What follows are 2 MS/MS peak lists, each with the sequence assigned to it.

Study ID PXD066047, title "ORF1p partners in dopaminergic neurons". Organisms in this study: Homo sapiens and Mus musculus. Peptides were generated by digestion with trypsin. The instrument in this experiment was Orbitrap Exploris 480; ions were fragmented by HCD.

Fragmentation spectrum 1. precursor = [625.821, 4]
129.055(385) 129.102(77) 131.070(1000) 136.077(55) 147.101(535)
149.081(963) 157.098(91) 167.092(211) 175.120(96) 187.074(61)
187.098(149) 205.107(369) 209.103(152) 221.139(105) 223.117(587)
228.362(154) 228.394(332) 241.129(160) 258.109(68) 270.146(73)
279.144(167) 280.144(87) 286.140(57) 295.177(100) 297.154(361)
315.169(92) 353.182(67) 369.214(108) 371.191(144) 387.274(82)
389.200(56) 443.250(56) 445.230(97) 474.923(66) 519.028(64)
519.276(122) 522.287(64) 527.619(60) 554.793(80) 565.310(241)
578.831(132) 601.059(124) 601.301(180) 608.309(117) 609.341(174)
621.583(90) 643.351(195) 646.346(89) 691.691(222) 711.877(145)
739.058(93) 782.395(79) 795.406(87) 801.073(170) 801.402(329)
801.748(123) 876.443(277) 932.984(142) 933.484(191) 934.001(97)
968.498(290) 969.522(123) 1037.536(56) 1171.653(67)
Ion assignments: y1 +R 175.12 | y3 +VI 387.27 | y9^2 522.29 | y10^2 +I 578.83 | y11^2 +E 643.35 | y12^2 +H 711.88 | y12^3 474.92 | y14^3 +TG 527.62 | y16^2 +GN 876.44 | y17^2 +L 932.98 | y18^2 +A 968.50 | y19^3 +H 691.69 | y21^3 +AA 739.06 | y23^3 +GE 801.07 | y23^4 601.06 | b2 +VG 157.10 | b3 +E 286.14 | b13^2 608.31 | y8-NH3 969.52 | y14-NH3^2 782.40 | a2 129.10 | int(GEA) 258.11 | int(AAH) 280.14 | y23^3 iso1 801.40 | y17^2 iso1 933.48
Leading candidate: VGEAAHALGNTGHEIGRQAEDVIR
Assignment confidence: almost certain, 99%
Share of listed intensity explained: 30% | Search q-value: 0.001 | Precursor neutral mass: 2499.255 Da

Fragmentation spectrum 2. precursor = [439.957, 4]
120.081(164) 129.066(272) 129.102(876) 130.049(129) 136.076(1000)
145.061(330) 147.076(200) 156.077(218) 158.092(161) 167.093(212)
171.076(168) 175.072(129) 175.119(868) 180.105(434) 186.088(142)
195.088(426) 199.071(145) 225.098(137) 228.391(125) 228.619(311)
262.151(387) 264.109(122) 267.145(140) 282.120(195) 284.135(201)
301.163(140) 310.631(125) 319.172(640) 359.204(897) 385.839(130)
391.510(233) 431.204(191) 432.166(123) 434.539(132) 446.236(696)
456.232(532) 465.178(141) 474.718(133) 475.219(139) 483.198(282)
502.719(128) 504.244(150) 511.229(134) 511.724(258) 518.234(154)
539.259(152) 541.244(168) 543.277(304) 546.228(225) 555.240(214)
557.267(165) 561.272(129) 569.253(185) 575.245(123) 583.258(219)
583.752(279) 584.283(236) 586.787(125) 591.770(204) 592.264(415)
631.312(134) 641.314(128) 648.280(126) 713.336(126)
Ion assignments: y1 +R 175.12 | y2 +S 262.15 | y3 +P 359.20 | y3^2 180.11 | y4 +S 446.24 | y6 +GQ 631.31 | b13^2 592.26 | y1-NH3 158.09 | y5-NH3 557.27 | b2-NH3 199.07 | b11-H2O^2 511.23 | b11-NH3^2 511.72 | b12-NH3^2 555.24 | b13-H2O^2 583.26 | b13-NH3^2 583.75 | int(SGH-H2O) 264.11 | int(SGH) 282.12
Leading candidate: QSSGHGRQGSGSGQSPSR
Assignment confidence: highly likely, 90%
Share of listed intensity explained: 35% | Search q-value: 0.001 | Precursor neutral mass: 1755.799 Da